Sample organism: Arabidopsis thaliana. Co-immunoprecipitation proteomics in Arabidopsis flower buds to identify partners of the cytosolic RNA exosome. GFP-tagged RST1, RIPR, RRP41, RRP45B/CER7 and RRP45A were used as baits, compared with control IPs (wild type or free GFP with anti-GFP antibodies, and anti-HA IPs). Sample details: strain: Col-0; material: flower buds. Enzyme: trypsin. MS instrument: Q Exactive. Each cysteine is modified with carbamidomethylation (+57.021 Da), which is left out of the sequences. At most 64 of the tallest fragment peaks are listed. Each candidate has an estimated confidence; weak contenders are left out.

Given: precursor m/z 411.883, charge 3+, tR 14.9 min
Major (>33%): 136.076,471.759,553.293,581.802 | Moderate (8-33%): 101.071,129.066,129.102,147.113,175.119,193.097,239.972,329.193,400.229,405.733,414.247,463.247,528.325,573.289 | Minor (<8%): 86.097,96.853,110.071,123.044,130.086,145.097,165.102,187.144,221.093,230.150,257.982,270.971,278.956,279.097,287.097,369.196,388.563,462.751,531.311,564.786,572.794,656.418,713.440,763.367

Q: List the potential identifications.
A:
* AGYDNGKKAPGR (0.99)

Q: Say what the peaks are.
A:
* 175.12 = y1 +R
* 329.19 = y3 +PG
* 165.10 = y3++
* 400.23 = y4 +A
* 528.33 = y5 +K
* 656.42 = y6 +K
* 713.44 = y7 +G
* 414.25 = y8++ +N
* 471.76 = y9++ +D
* 553.29 = y10++ +Y
* 369.20 = y10+++
* 581.80 = y11++ +G
* 129.07 = b2 +AG
* 405.73 = y8-NH3++
* 462.75 = y9-H2O++
* 463.25 = y9-NH3++
* 572.79 = y11-H2O++
* 573.29 = y11-NH3++
* 101.07 = a2
* 193.10 = internal-GY-CO
* 221.09 = internal-GY
* 279.10 = internal-YD
* 287.10 = internal-DNG
* 136.08 = Y immonium